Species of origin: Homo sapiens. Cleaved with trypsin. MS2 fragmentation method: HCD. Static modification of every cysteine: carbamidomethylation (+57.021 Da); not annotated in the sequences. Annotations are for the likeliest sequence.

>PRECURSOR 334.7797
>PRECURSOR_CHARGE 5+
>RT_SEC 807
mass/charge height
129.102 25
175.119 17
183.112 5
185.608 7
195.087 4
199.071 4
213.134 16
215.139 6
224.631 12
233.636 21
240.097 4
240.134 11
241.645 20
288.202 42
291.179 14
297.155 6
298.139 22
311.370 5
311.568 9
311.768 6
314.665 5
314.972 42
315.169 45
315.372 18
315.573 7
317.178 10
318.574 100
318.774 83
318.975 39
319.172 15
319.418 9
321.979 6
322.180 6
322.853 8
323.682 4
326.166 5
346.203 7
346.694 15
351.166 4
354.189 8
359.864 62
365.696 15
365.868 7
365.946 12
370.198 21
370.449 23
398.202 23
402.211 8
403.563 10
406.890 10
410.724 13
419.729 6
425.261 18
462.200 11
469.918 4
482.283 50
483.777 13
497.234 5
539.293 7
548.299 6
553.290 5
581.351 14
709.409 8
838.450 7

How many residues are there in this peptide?
Residue count: 14.

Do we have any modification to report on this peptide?
Yes (oxidation on M4).

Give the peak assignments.
175.119 [y1], 288.202 [y2], 425.261 [y3], 213.134 [y3^2], 482.283 [y4], 241.645 [y4^2], 581.351 [y5], 291.179 [y5^2], 709.409 [y6], 838.450 [y7], 419.729 [y7^2], 483.777 [y8^2], 322.853 [y8^3], 548.299 [y9^2], 365.868 [y9^3], 403.563 [y10^3], 315.169 [b3], 462.200 [b4], 346.694 [y6-17^2], 410.724 [y7-18^2], 539.293 [y9-18^2], 183.112 [b2-17], 297.155 [b3-18], 298.139 [b3-17], 398.202 [b4-64], 321.979 [parent-64^5], 322.180 [parent-64^5+i]

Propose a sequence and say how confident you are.
KADM[Oxidation]LEKEQVGHIR (confidence 0.99)

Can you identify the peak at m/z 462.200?
m/z 462.200 is b4: the first 4 residues (KADM), charge 1+.